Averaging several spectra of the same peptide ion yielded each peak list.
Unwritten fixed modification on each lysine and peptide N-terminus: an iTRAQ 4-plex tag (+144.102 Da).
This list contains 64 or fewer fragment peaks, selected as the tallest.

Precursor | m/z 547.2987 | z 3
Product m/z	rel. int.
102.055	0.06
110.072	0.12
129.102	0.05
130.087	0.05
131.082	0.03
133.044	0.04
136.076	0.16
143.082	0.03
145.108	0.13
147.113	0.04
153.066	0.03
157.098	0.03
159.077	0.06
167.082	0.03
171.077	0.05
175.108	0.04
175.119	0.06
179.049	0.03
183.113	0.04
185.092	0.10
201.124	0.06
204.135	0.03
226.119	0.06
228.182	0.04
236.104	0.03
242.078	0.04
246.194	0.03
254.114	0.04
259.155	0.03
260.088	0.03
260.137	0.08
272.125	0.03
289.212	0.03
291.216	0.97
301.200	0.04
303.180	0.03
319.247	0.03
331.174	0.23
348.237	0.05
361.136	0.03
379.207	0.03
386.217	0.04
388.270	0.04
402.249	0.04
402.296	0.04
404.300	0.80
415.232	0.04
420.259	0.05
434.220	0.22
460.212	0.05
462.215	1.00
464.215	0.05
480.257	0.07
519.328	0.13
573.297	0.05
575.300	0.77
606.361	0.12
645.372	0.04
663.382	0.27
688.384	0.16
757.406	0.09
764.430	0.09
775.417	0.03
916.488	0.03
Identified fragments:
| m/z | ion |
|---|---|
| 131.082 | int TG-CO |
| 145.108 | cleaved tag |
| 159.077 | int TG |
| 183.113 | int LS-H2O |
| 201.124 | int LS |
| 242.078 | int GSD-H2O |
| 260.088 | int GSD |
| 260.137 | b1 |
| 291.216 | y1 |
| 303.180 | a2 |
| 331.174 | b2 |
| 361.136 | int TGSD |
| 404.300 | y2 |
| 434.220 | a3 |
| 462.215 | b3 |
| 519.328 | y3 |
| 575.300 | b4 |
| 606.361 | y4 |
| 645.372 | y5-H2O |
| 663.382 | y5 |
| 688.384 | b5 |
| 757.406 | b6-H2O |
| 764.430 | y6 |
| 775.417 | b6 |
Peptide matches:
  DAMILSTTGSDIK (high, 99%)
From protein: Proliferating cell nuclear antigen 2 (PCNA2, Q7KQJ9); Protein positions: 170-182; Taxon: Plasmodium falciparum

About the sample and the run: Material from Plasmodium falciparum was analysed. Fragmentation: HCD.